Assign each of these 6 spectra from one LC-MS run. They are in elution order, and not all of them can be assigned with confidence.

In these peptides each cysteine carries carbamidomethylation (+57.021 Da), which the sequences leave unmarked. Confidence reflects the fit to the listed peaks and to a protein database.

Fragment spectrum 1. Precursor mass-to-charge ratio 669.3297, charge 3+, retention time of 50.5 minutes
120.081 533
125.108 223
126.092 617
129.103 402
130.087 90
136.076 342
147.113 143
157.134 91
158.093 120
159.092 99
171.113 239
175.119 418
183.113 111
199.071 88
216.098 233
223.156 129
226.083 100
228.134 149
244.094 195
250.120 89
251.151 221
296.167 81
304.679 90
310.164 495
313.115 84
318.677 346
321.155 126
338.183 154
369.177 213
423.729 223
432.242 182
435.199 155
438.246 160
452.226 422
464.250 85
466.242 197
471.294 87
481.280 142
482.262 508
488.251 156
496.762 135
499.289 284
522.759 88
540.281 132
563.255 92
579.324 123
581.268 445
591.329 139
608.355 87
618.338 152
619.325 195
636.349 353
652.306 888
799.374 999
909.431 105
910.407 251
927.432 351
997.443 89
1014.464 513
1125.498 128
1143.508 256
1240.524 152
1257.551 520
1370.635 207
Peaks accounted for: [(799.374, "y6"), (652.306, "y5"), (120.081, "immonium F"), (1257.551, "y10"), (1014.464, "y8"), (482.262, "b5-NH3"), (310.164, "b6-NH3²⁺"), (581.268, "y4"), (452.226, "y3"), (175.119, "y1"), (636.349, "b6"), (927.432, "y7"), (318.677, "b6²⁺"), (136.076, "immonium Y"), (499.289, "b5"), (1143.508, "y9"), (910.407, "y7-NH3"), (171.113, "b1"), (216.098, "int SQ"), (423.729, "b8-NH3²⁺"), (251.151, "int LH"), (369.177, "b4-NH3"), (1370.635, "y11"), (244.094, "int NE"), (619.325, "b6-NH3"), (432.242, "b8²⁺"), (488.251, "b9-NH3²⁺"), (435.199, "y3-NH3"), (338.183, "y2"), (618.338, "b6-H2O"), (1240.524, "y10-NH3"), (228.134, "b2"), (481.280, "b5-H2O"), (496.762, "b9²⁺"), (540.281, "b10²⁺"), (223.156, "int LH-CO"), (1125.498, "y9-H2O"), (321.155, "y2-NH3"), (158.093, "y1-NH3"), (909.431, "y7-H2O"), (226.083, "int NE-H2O"), (563.255, "y4-H2O"), (997.443, "y8-NH3"), (471.294, "a5"), (608.355, "a6")]
Best hit: (+42.01)-KGGTLHLNESQFAENYR
How sure: probable

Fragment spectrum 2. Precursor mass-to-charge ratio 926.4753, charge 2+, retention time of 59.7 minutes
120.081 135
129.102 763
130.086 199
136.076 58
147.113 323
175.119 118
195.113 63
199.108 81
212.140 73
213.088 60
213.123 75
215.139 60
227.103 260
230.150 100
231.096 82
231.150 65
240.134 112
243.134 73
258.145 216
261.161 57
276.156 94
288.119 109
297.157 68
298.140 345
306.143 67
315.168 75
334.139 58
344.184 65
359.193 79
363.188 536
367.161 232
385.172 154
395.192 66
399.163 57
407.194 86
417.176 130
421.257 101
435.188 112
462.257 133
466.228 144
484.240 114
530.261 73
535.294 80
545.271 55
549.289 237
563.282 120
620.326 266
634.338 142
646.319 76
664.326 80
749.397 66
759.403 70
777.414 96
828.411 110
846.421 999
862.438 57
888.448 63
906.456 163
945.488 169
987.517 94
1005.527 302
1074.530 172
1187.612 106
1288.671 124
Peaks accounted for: [(846.421, "y8"), (129.102, "y1-H2O"), (363.188, "y3"), (298.140, "int PEA"), (147.113, "y1"), (1005.527, "b9"), (620.326, "y6"), (227.103, "int PE"), (549.289, "y5"), (258.145, "y2-H2O"), (130.086, "y1-NH3"), (1074.530, "y10"), (945.488, "y9"), (906.456, "b8"), (385.172, "int PEAS"), (120.081, "immonium F"), (462.257, "y4"), (1288.671, "y12"), (563.282, "b5"), (484.240, "int PEASV"), (435.188, "int TEGF"), (828.411, "y8-H2O"), (288.119, "int TEG"), (1187.612, "y11"), (230.150, "b2"), (777.414, "b7"), (276.156, "y2"), (987.517, "b9-H2O"), (231.096, "int TE"), (199.108, "int PE-CO"), (664.326, "b6"), (359.193, "b3"), (646.319, "b6-H2O"), (213.123, "b2-NH3"), (212.140, "b2-H2O"), (243.134, "int IE"), (759.403, "b7-H2O"), (306.143, "int GFT"), (344.184, "int TIE"), (888.448, "b8-H2O"), (215.139, "int TI"), (213.088, "int TE-H2O"), (334.139, "int EGF"), (545.271, "b5-H2O")]
Best hit: KTEGFTIEVPEASVSEK selected as M+1
How sure: confident

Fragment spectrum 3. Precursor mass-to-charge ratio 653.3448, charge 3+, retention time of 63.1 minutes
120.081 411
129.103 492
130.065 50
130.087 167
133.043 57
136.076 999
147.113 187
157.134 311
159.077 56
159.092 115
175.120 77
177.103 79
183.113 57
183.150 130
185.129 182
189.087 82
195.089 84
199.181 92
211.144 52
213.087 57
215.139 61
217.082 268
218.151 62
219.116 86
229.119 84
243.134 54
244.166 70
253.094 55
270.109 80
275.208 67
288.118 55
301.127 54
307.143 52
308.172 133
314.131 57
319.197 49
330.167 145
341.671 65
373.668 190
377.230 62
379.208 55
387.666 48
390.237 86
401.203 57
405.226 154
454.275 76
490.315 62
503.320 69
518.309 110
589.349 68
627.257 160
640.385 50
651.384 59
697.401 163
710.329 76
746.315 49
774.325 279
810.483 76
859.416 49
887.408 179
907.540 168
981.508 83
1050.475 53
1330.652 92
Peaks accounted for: [(136.076, "immonium Y"), (129.103, "y1-H2O"), (120.081, "immonium F"), (157.134, "int IA-CO"), (774.325, "b6"), (147.113, "y1"), (185.129, "int IA"), (887.408, "b7"), (907.540, "y9"), (130.087, "y1-NH3"), (697.401, "y7"), (627.257, "b5"), (405.226, "int PLGH"), (308.172, "int LGH"), (183.150, "int PL-CO"), (518.309, "int PLGHI"), (219.116, "a2"), (390.237, "y4"), (195.089, "int GH"), (229.119, "int VE"), (810.483, "y8"), (454.275, "y9²⁺"), (710.329, "b6-CH4SO"), (503.320, "y5"), (589.349, "int PLGHIA"), (218.151, "y2"), (314.131, "b5²⁺"), (183.113, "b2-CH4SO"), (379.208, "int GHIA"), (1050.475, "b8"), (211.144, "int PL"), (640.385, "y6"), (319.197, "y3"), (859.416, "a7"), (387.666, "b6²⁺")]
Best hit: M(+15.99)VEHNFLYPLGHIATAK selected as M+1
How sure: probable

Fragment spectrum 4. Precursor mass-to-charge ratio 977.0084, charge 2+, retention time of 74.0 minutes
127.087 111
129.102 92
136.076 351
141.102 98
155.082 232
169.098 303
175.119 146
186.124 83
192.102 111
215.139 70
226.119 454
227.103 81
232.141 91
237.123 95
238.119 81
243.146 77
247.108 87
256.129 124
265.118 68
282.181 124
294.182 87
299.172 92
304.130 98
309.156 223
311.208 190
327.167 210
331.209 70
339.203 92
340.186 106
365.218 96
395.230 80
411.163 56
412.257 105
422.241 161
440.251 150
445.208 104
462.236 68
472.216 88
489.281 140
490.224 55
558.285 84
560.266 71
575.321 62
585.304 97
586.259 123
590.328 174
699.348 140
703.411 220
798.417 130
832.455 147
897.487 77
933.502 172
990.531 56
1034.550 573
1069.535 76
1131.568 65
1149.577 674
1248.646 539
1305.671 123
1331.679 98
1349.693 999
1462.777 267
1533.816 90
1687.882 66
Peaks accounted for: [(1349.693, "y13"), (1149.577, "y11"), (1034.550, "y10"), (1248.646, "y12"), (226.119, "int GPA"), (136.076, "immonium Y"), (169.098, "int PA"), (1462.777, "y14"), (155.082, "int GP"), (703.411, "y7"), (327.167, "int TGPA"), (590.328, "y6"), (933.502, "y9"), (832.455, "y8"), (175.119, "y1"), (489.281, "y5"), (256.129, "int TGP"), (282.181, "int PAL"), (127.087, "int GP-CO"), (1331.679, "y13-H2O"), (141.102, "int PA-CO"), (304.130, "b3-H2O"), (585.304, "b6-H2O"), (237.123, "a2"), (339.203, "int GPAL"), (232.141, "y2"), (1533.816, "y15"), (472.216, "b5-H2O"), (247.108, "b2-H2O"), (238.119, "int TGP-H2O"), (215.139, "int LT"), (331.209, "y3"), (265.118, "b2"), (1687.882, "y17"), (1131.568, "y11-H2O")]
Best hit: YTGPALTVDTTELTGTVGR selected as M+1
How sure: confident

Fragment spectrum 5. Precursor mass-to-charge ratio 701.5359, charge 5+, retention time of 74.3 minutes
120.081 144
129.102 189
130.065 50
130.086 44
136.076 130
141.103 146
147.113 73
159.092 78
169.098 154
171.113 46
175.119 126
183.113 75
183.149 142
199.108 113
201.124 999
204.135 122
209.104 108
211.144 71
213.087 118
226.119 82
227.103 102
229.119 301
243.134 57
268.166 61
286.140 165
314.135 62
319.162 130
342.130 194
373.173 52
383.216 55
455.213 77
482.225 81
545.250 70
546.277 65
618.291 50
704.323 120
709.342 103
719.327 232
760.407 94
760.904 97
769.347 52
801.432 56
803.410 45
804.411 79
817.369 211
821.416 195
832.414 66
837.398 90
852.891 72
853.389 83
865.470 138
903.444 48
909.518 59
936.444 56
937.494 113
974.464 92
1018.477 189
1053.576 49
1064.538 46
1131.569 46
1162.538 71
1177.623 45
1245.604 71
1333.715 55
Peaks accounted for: [(719.327, "b5"), (817.369, "y14²⁺"), (342.130, "int PDE"), (1018.477, "b8"), (120.081, "immonium F"), (136.076, "immonium Y"), (175.119, "y1"), (704.323, "y12²⁺"), (709.342, "y5"), (974.464, "y7"), (837.398, "y6"), (853.389, "y15²⁺ M+1"), (804.411, "a6"), (159.092, "immonium W"), (455.213, "int PDEI"), (852.891, "y15²⁺"), (1162.538, "y9"), (1245.604, "b10"), (545.250, "y14³⁺"), (832.414, "b6"), (546.277, "y4"), (314.135, "int PES"), (268.166, "int VAP"), (383.216, "y3"), (903.444, "b7"), (1131.569, "b9")]
Best hit: FRDWNIADINPDEIVAPESSASTHQYYAHR selected as M+1
How sure: confident

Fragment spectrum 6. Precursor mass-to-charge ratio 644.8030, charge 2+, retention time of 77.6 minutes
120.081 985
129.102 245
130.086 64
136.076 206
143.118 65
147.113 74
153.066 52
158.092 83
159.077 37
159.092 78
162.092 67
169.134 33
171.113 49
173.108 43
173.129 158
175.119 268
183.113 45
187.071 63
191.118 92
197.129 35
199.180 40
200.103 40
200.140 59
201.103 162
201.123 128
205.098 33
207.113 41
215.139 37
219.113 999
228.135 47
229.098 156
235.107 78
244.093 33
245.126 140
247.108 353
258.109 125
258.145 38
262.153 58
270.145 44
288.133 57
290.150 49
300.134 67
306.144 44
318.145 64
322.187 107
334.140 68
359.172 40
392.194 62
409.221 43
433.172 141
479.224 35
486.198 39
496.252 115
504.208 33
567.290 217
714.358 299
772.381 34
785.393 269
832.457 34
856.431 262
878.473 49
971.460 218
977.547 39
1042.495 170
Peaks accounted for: [(219.113, "a2"), (120.081, "immonium F"), (247.108, "b2"), (714.358, "y6"), (785.393, "y7"), (175.119, "y1"), (856.431, "y8"), (971.460, "y9"), (567.290, "y5"), (1042.495, "y10"), (229.098, "b2-H2O"), (433.172, "b4"), (245.126, "y2-NH3"), (258.109, "int ADA"), (496.252, "y4"), (158.092, "y1-NH3"), (235.107, "int SF"), (334.140, "int FAD"), (300.134, "b3-H2O"), (318.145, "b3"), (187.071, "int AD"), (392.194, "y3-NH3"), (262.153, "y2"), (288.133, "int FAS-H2O"), (290.150, "a3"), (306.144, "int FAS"), (409.221, "y3"), (207.113, "int SF-CO"), (486.198, "b5-H2O"), (159.077, "int AS"), (479.224, "y4-NH3"), (504.208, "b5")]
Best hit: (+42.01)-GFADAAFASFSR
How sure: likely

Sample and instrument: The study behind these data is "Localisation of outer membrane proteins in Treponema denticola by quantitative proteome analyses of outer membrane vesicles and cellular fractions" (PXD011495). Sample organism: Treponema denticola ATCC 35405. Experimental condition: strain: ATCC 35405. Cleaved with trypsin. Instrument: Q Exactive; fragmentation: HCD.